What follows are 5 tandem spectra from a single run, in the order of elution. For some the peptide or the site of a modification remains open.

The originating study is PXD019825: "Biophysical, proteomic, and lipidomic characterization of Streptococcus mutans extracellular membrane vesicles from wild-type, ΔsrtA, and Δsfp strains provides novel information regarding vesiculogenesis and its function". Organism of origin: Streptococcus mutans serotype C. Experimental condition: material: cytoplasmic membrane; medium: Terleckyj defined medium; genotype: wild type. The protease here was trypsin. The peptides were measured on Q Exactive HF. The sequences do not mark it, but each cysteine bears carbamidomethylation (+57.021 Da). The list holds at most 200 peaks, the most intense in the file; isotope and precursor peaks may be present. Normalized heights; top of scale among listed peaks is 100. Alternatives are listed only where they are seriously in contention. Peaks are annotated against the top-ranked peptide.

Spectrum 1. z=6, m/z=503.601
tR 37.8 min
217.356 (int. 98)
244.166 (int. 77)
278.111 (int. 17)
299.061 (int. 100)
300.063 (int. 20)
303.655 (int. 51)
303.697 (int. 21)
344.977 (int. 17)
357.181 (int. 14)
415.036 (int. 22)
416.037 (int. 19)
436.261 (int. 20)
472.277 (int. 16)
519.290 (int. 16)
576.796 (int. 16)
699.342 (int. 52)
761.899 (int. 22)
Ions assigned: y9++ (519.290), y10++ +D (576.796), y13++ +KEI (761.899), y6-NH3 (699.342), b4-NH3 (436.261)
ID: QKPVLATGDYNVAHKEIDLAHPSSNRR
Estimated confidence: uncertain, 60%
Precursor neutral mass: 3015.562 Da

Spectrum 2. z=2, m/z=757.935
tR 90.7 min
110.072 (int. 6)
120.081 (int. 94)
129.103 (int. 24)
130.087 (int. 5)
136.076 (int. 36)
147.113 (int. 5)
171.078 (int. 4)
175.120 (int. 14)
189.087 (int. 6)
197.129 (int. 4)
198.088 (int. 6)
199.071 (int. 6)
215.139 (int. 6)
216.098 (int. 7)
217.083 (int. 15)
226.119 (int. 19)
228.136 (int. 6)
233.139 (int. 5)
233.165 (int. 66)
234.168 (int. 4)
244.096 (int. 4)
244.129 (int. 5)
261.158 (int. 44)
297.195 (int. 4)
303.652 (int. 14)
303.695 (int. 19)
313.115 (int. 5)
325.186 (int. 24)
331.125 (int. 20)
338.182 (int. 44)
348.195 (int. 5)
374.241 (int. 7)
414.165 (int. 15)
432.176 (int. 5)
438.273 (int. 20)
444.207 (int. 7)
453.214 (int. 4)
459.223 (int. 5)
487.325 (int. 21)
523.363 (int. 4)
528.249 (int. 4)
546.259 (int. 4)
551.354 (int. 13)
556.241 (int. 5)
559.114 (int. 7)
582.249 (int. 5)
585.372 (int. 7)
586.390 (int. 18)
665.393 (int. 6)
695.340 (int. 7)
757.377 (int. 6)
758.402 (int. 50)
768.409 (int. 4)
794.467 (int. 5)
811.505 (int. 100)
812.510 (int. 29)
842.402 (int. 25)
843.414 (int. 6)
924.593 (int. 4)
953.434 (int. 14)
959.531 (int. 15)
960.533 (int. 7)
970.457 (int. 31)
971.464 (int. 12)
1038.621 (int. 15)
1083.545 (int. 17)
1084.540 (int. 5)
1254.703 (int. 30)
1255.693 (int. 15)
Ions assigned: y1 +K (147.113), y3 +LN (374.241), y4 +L (487.325), y5 +V (586.390), y7 +PQ (811.505), y8 +L (924.593), y9 +N (1038.621), b2 +FL (261.158), b3 +S (348.195), b11 (1254.703), y1-H2O (129.103), y1-NH3 (130.087), y2-NH3 (244.129), y7-NH3 (794.467), b4-H2O (459.223), a2 (233.165), internal-EN-CO (216.098), internal-PQ (226.119), internal-NL (228.136), internal-EN (244.096), internal-NLP (325.186), internal-LPQV (438.273), internal-LSEN (444.207), internal-PQVLL (551.354), imm F (120.081), a2 M+1 (234.168), y7 M+1 (812.510)
ID: FLSENLPQVLLNK
Estimated confidence: secure, 99%
Mods: none
Theoretical neutral mass: 1513.8504 Da
Species: Streptococcus mutans
Precursor neutral mass: 1513.855 Da
Likely co-fragmented peptide: DTNTLQFIEDYR (2+, m/z 757.86): y1 (175.120), b2 (217.083), b3 (331.125), y2 (338.182), b4 (432.176), y4 (582.249), y5 (695.340), y6 (842.402), y8 (1083.545)

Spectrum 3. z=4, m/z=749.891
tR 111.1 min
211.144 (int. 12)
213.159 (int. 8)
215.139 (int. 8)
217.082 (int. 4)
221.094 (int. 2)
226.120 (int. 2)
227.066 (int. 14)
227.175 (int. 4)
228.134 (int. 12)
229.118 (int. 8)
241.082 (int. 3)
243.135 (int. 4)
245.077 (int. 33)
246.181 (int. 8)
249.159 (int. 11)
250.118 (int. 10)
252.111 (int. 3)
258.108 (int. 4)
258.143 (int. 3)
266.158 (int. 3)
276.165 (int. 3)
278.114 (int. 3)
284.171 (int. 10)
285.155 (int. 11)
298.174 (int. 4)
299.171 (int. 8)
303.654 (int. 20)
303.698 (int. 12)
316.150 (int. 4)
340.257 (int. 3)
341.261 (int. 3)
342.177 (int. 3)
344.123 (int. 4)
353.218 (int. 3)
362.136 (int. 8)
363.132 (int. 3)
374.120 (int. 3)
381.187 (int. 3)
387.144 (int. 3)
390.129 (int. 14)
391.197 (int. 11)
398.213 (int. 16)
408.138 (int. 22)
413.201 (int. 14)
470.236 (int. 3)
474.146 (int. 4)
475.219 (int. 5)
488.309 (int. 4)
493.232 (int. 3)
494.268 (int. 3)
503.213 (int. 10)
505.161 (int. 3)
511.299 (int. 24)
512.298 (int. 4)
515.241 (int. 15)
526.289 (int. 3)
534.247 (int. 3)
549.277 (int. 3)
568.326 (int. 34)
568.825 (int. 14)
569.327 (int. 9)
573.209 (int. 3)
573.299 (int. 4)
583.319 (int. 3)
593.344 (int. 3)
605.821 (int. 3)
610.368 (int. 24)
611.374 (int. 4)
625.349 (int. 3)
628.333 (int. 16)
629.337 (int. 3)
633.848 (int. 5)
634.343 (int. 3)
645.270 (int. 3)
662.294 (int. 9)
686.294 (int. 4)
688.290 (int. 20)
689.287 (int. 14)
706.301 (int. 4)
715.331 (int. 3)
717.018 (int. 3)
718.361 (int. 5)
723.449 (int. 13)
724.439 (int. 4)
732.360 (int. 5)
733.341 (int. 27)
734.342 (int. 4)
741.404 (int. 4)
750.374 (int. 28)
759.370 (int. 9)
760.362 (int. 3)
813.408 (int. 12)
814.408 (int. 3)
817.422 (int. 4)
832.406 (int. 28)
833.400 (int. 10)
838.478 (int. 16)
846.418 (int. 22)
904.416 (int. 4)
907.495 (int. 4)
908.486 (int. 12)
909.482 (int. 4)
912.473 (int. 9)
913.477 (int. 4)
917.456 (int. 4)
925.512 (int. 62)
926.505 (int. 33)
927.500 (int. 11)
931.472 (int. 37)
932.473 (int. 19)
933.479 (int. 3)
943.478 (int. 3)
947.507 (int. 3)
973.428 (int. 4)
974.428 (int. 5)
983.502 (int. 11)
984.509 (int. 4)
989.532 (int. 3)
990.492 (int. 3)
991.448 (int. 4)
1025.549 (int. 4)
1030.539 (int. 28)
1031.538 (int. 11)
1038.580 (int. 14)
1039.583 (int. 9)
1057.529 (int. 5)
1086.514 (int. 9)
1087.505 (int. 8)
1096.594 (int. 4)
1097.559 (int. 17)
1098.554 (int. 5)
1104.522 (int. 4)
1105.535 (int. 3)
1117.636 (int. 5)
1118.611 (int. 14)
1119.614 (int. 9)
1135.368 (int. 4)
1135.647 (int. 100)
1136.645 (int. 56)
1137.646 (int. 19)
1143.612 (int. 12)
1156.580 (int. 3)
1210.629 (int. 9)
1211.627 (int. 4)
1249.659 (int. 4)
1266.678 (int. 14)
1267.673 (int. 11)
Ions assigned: y2 +HK (284.171), y3 +N (398.213), y4 +L (511.299), y5 +V (610.368), y6 +I (723.449), y7 +D (838.478), y8 +S (925.512), y9 +I (1038.580), y10 +P (1135.647), y10++ (568.326), y11 +M (1266.678), y11++ (633.848), y16++ (947.507), y19++ +NAL (1096.594), b2 +ED (245.077), b3 +Y (408.138), b6 +LNA (706.301), y2-H2O (266.158), y3-NH3 (381.187), y4-NH3 (494.268), y5-NH3 (593.344), y8-H2O (907.495), y8-NH3 (908.486), y10-H2O (1117.636), y10-NH3 (1118.611), y11-NH3 (1249.659), b2-H2O (227.066), b3-H2O (390.129), b4-H2O (503.213), b6-H2O (688.290), b9-NH3 (973.428), b10-NH3 (1086.514), a2 (217.082), internal-PI (211.144), internal-IV (213.159), internal-EI-CO (215.139), internal-LN (228.134), internal-DI (229.118), internal-EI (243.135), internal-NH (252.111), internal-EQ (258.108), internal-KE (258.143), internal-NAV (285.155), internal-PIS (298.174), internal-LNA (299.171), internal-ISD (316.150), internal-PISD (413.201), internal-PISDI (526.289), y4 M+1 (512.298), y10++ M+1 (568.825), y10++ M+2 (569.327), y5 M+1 (611.374), y8-NH3 M+1 (909.482), b9-NH3 M+1 (974.428), y9 M+1 (1039.583), y10-NH3 M+1 (1119.614), y10 M+1 (1136.645), y10 M+2 (1137.646), y11 M+1 (1267.673)
ID: EDYLNAVNALKEQEIMPISDIVLNHK
Estimated confidence: secure, 99%
Mods: none
Theoretical neutral mass: 2995.5325 Da
Precursor neutral mass: 2995.535 Da
Likely co-fragmented peptide: NYLNNLGDSLLVVNDDEIVK (3+, m/z 749.72): y2 (246.181), b2 (278.114), b3 (391.197), y4 (488.309), y6 (718.361), y7 (832.406), b8 (904.416), y8 (931.472), b9 (991.448), y9 (1030.539)

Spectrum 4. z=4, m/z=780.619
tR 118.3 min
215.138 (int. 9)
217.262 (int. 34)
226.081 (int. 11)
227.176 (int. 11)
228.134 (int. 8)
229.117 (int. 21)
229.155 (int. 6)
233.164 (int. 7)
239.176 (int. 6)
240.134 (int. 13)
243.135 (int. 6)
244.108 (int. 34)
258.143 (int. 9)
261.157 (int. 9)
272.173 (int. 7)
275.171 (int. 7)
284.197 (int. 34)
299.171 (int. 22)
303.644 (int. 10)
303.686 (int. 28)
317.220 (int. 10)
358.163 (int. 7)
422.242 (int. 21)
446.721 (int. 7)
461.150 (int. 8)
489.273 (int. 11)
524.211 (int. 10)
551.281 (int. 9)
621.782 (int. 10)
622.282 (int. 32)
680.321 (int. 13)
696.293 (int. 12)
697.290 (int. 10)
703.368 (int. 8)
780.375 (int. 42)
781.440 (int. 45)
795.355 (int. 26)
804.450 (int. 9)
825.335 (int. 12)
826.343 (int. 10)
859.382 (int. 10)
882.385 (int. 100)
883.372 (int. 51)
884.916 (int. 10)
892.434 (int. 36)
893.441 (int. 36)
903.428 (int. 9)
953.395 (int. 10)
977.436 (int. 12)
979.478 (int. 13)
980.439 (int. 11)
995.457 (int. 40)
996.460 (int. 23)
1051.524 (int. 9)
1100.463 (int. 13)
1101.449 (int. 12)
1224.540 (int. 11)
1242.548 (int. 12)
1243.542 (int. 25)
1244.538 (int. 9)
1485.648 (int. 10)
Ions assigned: y2 +QK (275.171), y3 +F (422.242), y4 +E (551.281), y5 +E (680.321), y6 +D (795.355), y7 +S (882.385), y8 +L (995.457), b3 +LGI (284.197), b17++ (884.916), y2-NH3 (258.143), internal-SDEE (461.150), y8 M+1 (996.460)
ID: LGIIDDDGIDHVFTGAELNELSDEEFQK
Estimated confidence: probable, 90%
Mods: none
Theoretical neutral mass: 3118.4619 Da
Species: Streptococcus mutans
Precursor neutral mass: 3118.447 Da

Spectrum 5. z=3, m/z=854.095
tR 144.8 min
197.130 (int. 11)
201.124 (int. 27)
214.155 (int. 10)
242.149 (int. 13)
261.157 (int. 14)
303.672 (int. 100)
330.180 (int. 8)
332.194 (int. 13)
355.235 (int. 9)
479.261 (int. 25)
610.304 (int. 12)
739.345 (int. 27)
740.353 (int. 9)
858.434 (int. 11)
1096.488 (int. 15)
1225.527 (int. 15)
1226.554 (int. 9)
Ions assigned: y2 +NK (261.157), y3 +A (332.194), y4 +F (479.261), y5 +M (610.304), y6 +E (739.345), y9 +DEI (1096.488), y10 +E (1225.527), b2 +QL (242.149), b3 +I (355.235), b8-NH3 (858.434), a2 (214.155), internal-SI (201.124), y6 M+1 (740.353)
ID: QLIYVNSGLFSIEDEIEMFANK
Estimated confidence: probable, 90%
Mods: none
Theoretical neutral mass: 2559.2567 Da
Species: Streptococcus mutans
Precursor neutral mass: 2559.263 Da